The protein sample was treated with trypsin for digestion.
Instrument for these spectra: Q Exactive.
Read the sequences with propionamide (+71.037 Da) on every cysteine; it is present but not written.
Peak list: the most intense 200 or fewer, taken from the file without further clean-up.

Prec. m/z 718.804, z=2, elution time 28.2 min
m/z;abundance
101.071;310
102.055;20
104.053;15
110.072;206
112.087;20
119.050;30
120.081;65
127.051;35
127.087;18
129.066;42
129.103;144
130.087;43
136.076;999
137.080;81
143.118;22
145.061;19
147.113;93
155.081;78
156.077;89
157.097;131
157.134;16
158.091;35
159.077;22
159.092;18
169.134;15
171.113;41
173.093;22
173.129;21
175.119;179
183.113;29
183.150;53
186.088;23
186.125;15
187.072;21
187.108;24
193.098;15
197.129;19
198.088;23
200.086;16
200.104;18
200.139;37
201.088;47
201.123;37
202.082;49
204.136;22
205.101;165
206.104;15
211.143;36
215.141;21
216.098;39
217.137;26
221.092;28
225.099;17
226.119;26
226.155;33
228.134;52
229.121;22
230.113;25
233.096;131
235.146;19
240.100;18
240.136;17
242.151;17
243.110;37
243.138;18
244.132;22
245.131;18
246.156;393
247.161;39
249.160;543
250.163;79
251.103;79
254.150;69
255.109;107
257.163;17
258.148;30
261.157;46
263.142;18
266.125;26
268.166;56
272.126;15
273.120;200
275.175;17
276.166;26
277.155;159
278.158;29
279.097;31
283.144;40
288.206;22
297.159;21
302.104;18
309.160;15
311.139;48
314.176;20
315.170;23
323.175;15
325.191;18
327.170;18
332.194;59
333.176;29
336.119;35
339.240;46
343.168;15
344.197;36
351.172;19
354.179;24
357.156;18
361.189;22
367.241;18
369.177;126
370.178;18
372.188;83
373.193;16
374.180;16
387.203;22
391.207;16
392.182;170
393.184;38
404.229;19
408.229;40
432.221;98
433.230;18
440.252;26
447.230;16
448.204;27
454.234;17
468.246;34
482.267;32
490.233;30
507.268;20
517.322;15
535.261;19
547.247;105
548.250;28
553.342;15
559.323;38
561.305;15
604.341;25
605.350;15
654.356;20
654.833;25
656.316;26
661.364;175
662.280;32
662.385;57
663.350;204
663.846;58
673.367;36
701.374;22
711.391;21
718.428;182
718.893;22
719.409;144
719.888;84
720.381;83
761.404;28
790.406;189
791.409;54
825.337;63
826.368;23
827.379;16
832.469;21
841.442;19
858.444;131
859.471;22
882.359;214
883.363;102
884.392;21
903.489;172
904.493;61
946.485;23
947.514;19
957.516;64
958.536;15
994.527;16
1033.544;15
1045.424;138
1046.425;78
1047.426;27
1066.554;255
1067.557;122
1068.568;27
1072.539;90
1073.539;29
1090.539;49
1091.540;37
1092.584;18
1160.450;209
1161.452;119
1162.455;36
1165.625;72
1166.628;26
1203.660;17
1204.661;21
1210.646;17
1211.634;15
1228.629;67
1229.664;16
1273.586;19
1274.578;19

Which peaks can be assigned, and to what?
175.119: y1 +R | 246.156: y2 +A | 432.221: y4 +AD | 547.247: y5 +D | 662.280: y6 +D | 825.337: y7 +Y | 882.359: y8 +G | 1045.424: y9 +Y | 1160.450: y10 +D | 277.155: b2 +YL | 392.182: b3 +D | 158.091: y1-NH3 | 249.160: a2 | 336.119: internal-DYG | 112.087: imm(R-NH3) | 136.076: imm(Y) | 137.080: imm(Y) isotope | 247.161: y2 isotope | 250.163: a2 isotope | 278.158: b2 isotope | 393.184: b3 isotope | 548.250: y5 isotope | 883.363: y8 isotope | 1046.425: y9 isotope | 1047.426: y9 2nd isotope | 1161.452: y10 isotope | 1162.455: y10 2nd isotope

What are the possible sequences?
YLDYGYDDADAR (confidence 99%)

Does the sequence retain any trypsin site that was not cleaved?
Missed sites: 0.

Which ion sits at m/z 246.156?
The peak at m/z 246.156 belongs to y2, i.e. the last 2 residues (AR), charge 1+.

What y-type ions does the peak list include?
y1, y2, y4, y5, y6, y7, y8, y9 and y10.